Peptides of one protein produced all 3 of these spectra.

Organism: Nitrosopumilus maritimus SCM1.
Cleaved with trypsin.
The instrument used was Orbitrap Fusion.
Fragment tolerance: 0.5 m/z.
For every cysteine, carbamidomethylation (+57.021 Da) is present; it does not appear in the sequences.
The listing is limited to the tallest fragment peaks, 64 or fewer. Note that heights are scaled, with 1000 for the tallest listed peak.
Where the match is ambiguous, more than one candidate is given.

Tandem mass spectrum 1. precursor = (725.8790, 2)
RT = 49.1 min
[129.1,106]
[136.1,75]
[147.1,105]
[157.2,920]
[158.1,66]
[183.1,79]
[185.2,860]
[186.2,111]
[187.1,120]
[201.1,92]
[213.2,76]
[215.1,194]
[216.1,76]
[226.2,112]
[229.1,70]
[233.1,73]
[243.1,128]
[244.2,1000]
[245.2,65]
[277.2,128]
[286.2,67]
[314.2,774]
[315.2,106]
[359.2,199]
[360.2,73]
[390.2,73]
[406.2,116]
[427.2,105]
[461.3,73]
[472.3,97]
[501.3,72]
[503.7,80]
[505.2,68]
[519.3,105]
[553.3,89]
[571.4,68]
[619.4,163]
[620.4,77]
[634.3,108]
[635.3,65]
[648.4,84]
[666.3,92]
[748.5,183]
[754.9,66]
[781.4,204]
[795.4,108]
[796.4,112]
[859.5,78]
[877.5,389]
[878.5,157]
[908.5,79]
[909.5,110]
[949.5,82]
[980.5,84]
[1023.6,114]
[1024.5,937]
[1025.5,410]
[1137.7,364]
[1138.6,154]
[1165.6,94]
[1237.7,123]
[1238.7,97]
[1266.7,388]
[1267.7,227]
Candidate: AIEIFEEFIDPK 0.99
Matched peaks: y1 = 147.1; y2 = 244.2; y3 = 359.2; y4 = 472.3; y5 = 619.4; y6 = 748.5; y7 = 877.5; y8 = 1024.5; y9 = 1137.7; y10 = 1266.7; b2 = 185.2; b3 = 314.2; b4 = 427.2; y1-H2O = 129.1; y2-H2O = 226.2; y7-H2O = 859.5; a2 = 157.2; a3 = 286.2; y5 isotope = 620.4; y7 isotope = 878.5; y8 isotope = 1025.5; y9 isotope = 1138.6; y10 isotope = 1267.7

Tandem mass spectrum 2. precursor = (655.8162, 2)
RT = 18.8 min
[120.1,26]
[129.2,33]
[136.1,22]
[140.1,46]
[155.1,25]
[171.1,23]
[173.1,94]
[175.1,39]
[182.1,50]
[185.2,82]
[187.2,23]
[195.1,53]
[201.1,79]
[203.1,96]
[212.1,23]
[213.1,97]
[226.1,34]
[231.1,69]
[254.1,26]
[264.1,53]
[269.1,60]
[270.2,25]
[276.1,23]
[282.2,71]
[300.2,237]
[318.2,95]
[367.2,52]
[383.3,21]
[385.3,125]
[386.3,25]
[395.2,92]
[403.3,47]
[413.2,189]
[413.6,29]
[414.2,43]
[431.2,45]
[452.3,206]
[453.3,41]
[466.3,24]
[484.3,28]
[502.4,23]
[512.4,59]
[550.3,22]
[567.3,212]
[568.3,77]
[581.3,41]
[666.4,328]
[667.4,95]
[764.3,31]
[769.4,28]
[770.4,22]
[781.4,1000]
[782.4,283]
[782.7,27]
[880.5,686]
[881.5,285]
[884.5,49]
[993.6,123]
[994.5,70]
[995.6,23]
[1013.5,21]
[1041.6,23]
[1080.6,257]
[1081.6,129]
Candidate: ETSLVDVDYNR 0.99
Matched peaks: y1 = 175.1; y3 = 452.3; y4 = 567.3; y5 = 666.4; y6 = 781.4; y7 = 880.5; y8 = 993.6; y9 = 1080.6; b2 = 231.1; b3 = 318.2; b4 = 431.2; y4-NH3 = 550.3; y6-NH3 = 764.3; b2-H2O = 213.1; b3-H2O = 300.2; b4-H2O = 413.2; b5-H2O = 512.4; a2 = 203.1; a4 = 403.3; immonium Y = 136.1; y3 isotope = 453.3; y4 isotope = 568.3; y5 isotope = 667.4; y6 isotope = 782.4; y7 isotope = 881.5; y9 isotope = 1081.6

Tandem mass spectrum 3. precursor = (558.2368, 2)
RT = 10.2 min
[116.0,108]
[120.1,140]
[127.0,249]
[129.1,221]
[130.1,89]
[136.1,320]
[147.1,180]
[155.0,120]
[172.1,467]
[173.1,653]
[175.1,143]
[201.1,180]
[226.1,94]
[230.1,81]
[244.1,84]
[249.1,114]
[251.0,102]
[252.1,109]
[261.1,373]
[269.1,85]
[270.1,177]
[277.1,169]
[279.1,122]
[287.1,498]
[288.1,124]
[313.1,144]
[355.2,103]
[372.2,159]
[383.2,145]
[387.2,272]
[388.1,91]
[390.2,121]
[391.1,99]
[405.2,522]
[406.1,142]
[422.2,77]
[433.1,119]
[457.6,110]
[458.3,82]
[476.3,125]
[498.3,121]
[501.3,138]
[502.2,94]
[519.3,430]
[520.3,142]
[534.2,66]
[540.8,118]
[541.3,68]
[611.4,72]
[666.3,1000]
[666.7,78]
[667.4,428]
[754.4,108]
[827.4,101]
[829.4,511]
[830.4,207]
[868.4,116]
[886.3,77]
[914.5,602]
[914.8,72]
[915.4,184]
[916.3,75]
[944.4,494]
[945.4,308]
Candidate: GNDYFEENK 0.99
Matched peaks: y1 = 147.1; y2 = 261.1; y3 = 390.2; y4 = 519.3; y5 = 666.3; y6 = 829.4; y7 = 944.4; b2 = 172.1; b3 = 287.1; y1-H2O = 129.1; y2-NH3 = 244.1; y3-H2O = 372.2; y4-H2O = 501.3; b2-NH3 = 155.0; b3-H2O = 269.1; b3-NH3 = 270.1; b4-NH3 = 433.1; a4 = 422.2; immonium F = 120.1; immonium Y = 136.1; y4 isotope = 520.3; y6 isotope = 830.4; y7 isotope = 945.4

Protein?
Tetratricopeptide TPR_2 repeat protein (Nmar_0681, A9A488).

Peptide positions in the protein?
ETSLVDVDYNR (26-36), AIEIFEEFIDPK (305-316), GNDYFEENK (344-352).

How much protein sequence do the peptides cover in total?
They cover 9% of the protein, 32 of its 375 residues.